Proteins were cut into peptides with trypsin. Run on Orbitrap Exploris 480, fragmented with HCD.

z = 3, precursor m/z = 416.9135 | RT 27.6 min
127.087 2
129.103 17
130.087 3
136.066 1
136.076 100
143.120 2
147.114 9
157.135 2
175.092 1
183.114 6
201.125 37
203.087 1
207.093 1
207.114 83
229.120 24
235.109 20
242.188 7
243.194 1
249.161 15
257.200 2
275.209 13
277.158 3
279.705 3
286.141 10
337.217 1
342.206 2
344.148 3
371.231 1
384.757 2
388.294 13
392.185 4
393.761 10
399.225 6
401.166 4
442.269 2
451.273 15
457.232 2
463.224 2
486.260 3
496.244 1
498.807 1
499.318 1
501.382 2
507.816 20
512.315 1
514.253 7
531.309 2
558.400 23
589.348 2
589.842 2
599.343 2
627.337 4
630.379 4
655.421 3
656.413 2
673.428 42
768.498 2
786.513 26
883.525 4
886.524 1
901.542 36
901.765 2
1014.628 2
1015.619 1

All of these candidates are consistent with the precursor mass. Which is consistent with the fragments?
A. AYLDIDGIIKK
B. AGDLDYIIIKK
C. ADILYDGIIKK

Candidate A. Matched b and y ions by option: 17 for A, 5 for B and 9 for C.

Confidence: very strong
What each peak is:
Imm-Y	136.08
a2	207.11
y6	673.43
int LD-28	201.13
y8	901.54
y7	786.51
int LD	229.12
y5	558.40
b2	235.11
y9^2	507.82
y1-18	129.10
int YL-28	249.16
y8^2	451.27
y2	275.21
y3	388.29
y7^2	393.76
int IDG	286.14
y1	147.11
int IK	242.19
int IDGI	399.23
int DIDG	401.17
y8-18	883.53
int YLD	392.19
int YL	277.16
y1-17	130.09
y6-18	655.42
int DID	344.15
y5^2	279.71
y10^2	589.35
y9	1014.63
int LDID	457.23
y7-18^2	384.76
y2-18	257.20
y4	501.38
b4	463.22
int LDI	342.21
y8-18^2	442.27
y7-18	768.50
y9-18^2	498.81
y6^2	337.22